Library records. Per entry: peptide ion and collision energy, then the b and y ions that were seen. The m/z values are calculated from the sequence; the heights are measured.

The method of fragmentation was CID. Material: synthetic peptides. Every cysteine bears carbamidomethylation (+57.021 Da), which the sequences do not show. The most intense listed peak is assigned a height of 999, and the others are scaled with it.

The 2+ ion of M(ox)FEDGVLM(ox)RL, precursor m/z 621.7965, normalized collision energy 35
556.249 / 999 b9^2
548.323 / 908 y4
819.439 / 488 y7
948.482 / 420 y8
704.412 / 409 y6
435.238 / 386 y3
295.111 / 318 b2
424.154 / 318 b3
539.181 / 295 b4
695.271 / 238 b6
288.203 / 204 y2
808.355 / 170 b7
955.390 / 102 b8
647.391 / 68 y5
596.202 / 57 b5
474.745 / 34 y8^2
1095.550 / 34 y9
1111.491 / 34 b9

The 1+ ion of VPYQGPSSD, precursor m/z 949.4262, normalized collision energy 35
850.358 / 999 y8
488.250 / 619 b4
753.305 / 559 y7
590.242 / 500 y6
545.272 / 410 b5
462.183 / 340 y5
816.389 / 270 b8
405.162 / 180 y4
729.357 / 150 b7
360.192 / 70 b3
308.109 / 20 y3
642.325 / 20 b6

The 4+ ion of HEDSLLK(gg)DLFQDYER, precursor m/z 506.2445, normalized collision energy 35
582.252 / 999 y4
664.318 / 699 y9^2
720.859 / 699 y10^2
583.296 / 569 b9^2
469.168 / 400 b4
480.909 / 380 y10^3
429.193 / 250 y6^2
695.336 / 240 b6
348.172 / 230 b6^2
656.830 / 230 b10^2
543.249 / 200 y8^2
710.310 / 170 y5
355.659 / 160 y5^2
467.225 / 140 y3
291.630 / 130 y4^2
438.223 / 130 b10^3
443.214 / 100 y9^3
235.088 / 80 b4^2
778.373 / 80 b12^2
304.162 / 60 y2
485.735 / 40 y7^2
526.754 / 40 b8^2
518.603 / 30 y11^3
519.251 / 30 b12^3
573.606 / 30 b13^3
175.119 / 20 y1
382.136 / 20 b3
389.200 / 20 b9^3
628.971 / 20 y14^3
859.905 / 20 b13^2
267.109 / 10 b2
857.379 / 10 y6

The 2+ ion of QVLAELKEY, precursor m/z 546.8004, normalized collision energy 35
456.263 / 999 b8^2
654.382 / 719 b6
439.219 / 470 y3
782.477 / 400 b7
182.081 / 160 y1
911.520 / 150 b8
681.345 / 110 y5
311.124 / 100 y2
552.303 / 90 y4
433.237 / 50 y7^2
391.742 / 30 b7^2
482.771 / 30 y8^2

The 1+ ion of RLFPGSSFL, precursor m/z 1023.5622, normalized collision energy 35
607.309 / 999 y6
892.468 / 609 b8
754.377 / 430 y7
745.399 / 330 b7
417.261 / 180 b3
571.335 / 160 b5
658.367 / 110 b6
867.461 / 30 y8
453.234 / 20 y4
514.314 / 20 b4

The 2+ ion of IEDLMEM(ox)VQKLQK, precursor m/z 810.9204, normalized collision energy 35
689.857 / 999 y11^2
632.344 / 790 y10^2
1019.555 / 558 y8
516.350 / 488 y4
890.513 / 465 y7
358.161 / 453 b3
743.477 / 453 y6
1150.596 / 453 y9
1474.728 / 360 b12
1346.669 / 349 b11
1105.490 / 325 b9
644.409 / 314 y5
754.378 / 314 y12^2
1233.585 / 290 b10
388.255 / 267 y3
602.285 / 256 b5
977.432 / 256 b8
731.328 / 209 b6
737.868 / 209 b12^2
878.363 / 163 b7
471.245 / 151 b4
575.802 / 139 y9^2
673.838 / 128 b11^2
617.296 / 116 b10^2
1378.707 / 105 y11
510.281 / 93 y8^2
275.171 / 70 y2
1263.680 / 46 y10
243.134 / 35 b2
372.242 / 35 y6^2

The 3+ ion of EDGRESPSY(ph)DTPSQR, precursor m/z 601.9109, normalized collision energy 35
487.262 / 999 y4
659.235 / 310 b11^2
565.729 / 250 y9^2
703.337 / 180 y6
244.135 / 150 y4^2
588.310 / 120 y5
390.210 / 80 y3
674.274 / 80 b6
587.242 / 60 b5
780.328 / 60 y13^2
551.198 / 50 b9^2
294.659 / 40 y5^2
946.367 / 40 y7
473.687 / 20 y7^2
608.711 / 20 b10^2
771.327 / 20 b7
815.307 / 20 b14^2
303.178 / 10 y2
429.683 / 10 b8^2
458.199 / 10 b4
609.245 / 10 y10^2
837.841 / 10 y14^2
858.359 / 10 b8
1033.399 / 10 y8
1317.463 / 10 b11

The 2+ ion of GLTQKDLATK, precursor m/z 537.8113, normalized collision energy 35
432.282 / 999 y4
643.341 / 899 b6
827.462 / 400 b8
928.510 / 390 b9
248.160 / 230 y2
675.404 / 200 y6
756.425 / 150 b7
319.198 / 130 y3
414.235 / 110 b8^2
547.309 / 110 y5
464.759 / 70 b9^2
400.219 / 60 b4
509.301 / 60 y9^2
272.160 / 20 b3
338.205 / 10 y6^2
378.716 / 10 b7^2
402.235 / 10 y7^2
452.759 / 10 y8^2

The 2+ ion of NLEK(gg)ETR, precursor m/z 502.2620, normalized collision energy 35
776.390 / 999 y5
647.347 / 509 y4
445.241 / 490 y6^2
276.167 / 320 y2
228.134 / 270 b2
405.209 / 230 y3
728.357 / 210 b5
388.698 / 200 y5^2
357.177 / 180 b3
599.315 / 100 b4
829.405 / 80 b6
175.119 / 70 y1
415.206 / 20 b6^2
300.161 / 10 b4^2
324.177 / 10 y4^2
889.474 / 10 y6